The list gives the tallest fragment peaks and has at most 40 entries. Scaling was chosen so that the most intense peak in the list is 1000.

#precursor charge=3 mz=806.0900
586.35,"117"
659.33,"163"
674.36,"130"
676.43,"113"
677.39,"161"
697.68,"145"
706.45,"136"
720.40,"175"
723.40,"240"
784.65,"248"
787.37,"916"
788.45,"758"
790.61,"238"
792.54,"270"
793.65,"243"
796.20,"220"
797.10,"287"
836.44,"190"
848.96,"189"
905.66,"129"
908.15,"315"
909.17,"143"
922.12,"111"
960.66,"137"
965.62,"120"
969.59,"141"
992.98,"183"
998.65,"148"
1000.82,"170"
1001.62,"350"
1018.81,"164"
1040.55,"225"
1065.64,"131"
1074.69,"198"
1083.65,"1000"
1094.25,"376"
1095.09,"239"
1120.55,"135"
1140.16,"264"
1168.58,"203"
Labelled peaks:
  586.35 y4
  723.40 y5
  836.44 y6
  1120.55 y9
  792.54 y13^2+
  848.96 y14^2+
  905.66 y15^2+
  969.59 y16^2+
  1083.65 y18^2+
  1140.16 y19^2+
  720.40 b6
  677.39 b12^2+
  706.45 y11^2+ or y5-NH3
Top candidate: HIEVQILGDQYGNILHLYER(+6)
Match confidence: very likely
Modifications: a heavy SILAC label on R20
Monoisotopic mass: 2415.2642 Da
Explained intensity: 32%
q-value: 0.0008
Protein: Pyruvate carboxylase, mitochondrial (PC, P11498)
Location: 244-263

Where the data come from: The sample derives from Homo sapiens. Recorded for this sample: strain: 293T; material: cell lysate; extract: streptavidin affinity purification. Protease used: trypsin. Source instrument: LTQ Orbitrap Velos. Low-resolution MS/MS; allow 0.5 m/z on fragment masses.